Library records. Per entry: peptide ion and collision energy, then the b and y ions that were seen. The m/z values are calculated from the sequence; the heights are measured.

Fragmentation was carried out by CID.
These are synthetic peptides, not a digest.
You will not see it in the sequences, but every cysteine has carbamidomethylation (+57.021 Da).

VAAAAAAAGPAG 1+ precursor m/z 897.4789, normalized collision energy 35
{313.187, 2} "b(4)"
{372.188, 6} "y(5)"
{384.224, 5} "b(5)"
{443.225, 18} "y(6)"
{455.261, 17} "b(6)"
{514.262, 13} "y(7)"
{526.298, 52} "b(7)"
{585.299, 6} "y(8)"
{597.336, 56} "b(8)"
{654.357, 100} "b(9)"
{656.336, 7} "y(9)"
{727.373, 7} "y(10)"
{751.410, 29} "b(10)"
{822.447, 42} "b(11)"

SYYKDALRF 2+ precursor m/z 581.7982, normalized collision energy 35
{251.103, 17} "b(2)"
{322.187, 6} "y(2)"
{375.219, 10} "y(6)++"
{414.166, 8} "b(3)"
{435.271, 8} "y(3)"
{456.751, 81} "y(7)++"
{499.259, 34} "b(8)++"
{506.309, 42} "y(4)"
{538.282, 15} "y(8)++"
{542.261, 4} "b(4)"
{621.336, 100} "y(5)"
{657.288, 15} "b(5)"
{728.325, 3} "b(6)"
{749.430, 62} "y(6)"
{841.409, 3} "b(7)"
{912.494, 43} "y(7)"
{997.510, 1} "b(8)"

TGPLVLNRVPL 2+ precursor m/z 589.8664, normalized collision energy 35
{229.155, 52} "y(2)"
{328.223, 2} "y(3)"
{369.213, 2} "b(4)"
{426.259, 4} "b(8)++"
{462.305, 10} "y(8)++"
{468.282, 12} "b(5)"
{475.793, 15} "b(9)++"
{484.324, 7} "y(4)"
{510.832, 14} "y(9)++"
{524.319, 21} "b(10)++"
{581.366, 14} "b(6)"
{598.367, 11} "y(5)"
{695.409, 2} "b(7)"
{711.451, 17} "y(6)"
{810.520, 3} "y(7)"
{851.510, 4} "b(8)"
{950.578, 100} "b(9)"
{1047.631, 1} "b(10)"

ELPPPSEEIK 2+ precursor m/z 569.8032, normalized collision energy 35
{243.134, 1} "b(2)"
{448.740, 100} "y(8)++"
{702.367, 2} "y(6)"
{799.420, 5} "y(7)"
{896.472, 6} "y(8)"